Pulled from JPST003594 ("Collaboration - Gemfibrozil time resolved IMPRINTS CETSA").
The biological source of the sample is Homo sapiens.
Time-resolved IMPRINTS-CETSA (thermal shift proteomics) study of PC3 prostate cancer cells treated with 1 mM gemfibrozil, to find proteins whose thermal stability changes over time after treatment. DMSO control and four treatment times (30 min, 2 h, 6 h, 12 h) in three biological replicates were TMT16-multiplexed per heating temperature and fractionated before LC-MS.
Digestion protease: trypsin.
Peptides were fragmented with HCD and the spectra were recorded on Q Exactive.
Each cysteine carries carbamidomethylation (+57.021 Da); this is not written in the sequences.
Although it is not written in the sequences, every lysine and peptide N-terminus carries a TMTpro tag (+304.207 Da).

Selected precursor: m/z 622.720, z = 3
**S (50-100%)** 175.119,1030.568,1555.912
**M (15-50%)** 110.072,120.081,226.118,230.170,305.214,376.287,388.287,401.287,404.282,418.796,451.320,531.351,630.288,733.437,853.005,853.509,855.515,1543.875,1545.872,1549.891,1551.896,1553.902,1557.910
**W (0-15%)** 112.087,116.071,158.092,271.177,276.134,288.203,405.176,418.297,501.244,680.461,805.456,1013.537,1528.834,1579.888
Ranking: {"VKPQFQEILR": 0.99}
Chemical formula: C74[13C]14H146N18[15N]4O21 | Calculated mass: 1865.1384 Da | Source protein: RAB11-binding protein RELCH (RELCH, Q9P260) | Protein positions: 878-887 | Protein's organism: Homo sapiens | Observed mass: 1865.138 Da | Order taken from the database: P3-Q4, F5-E7
What each peak is:
- 175.119: y1
- 288.203: y2
- 401.287: y3
- 805.456: y6
- 1030.568: y8
- 404.282: b1
- 418.796: b2++
- 531.351: b4++
- 733.437: b7++
- 158.092: y1-NH3
- 271.177: y2-NH3
- 1013.537: y8-NH3
- 376.287: a1
- 226.118: int PQ
- 276.134: int QF
- 405.176: int FQE
- 501.244: int PQFQ
- 630.288: int PQFQE
- 112.087: immonium R-NH3
- 120.081: immonium F
- 305.214: cleaved tag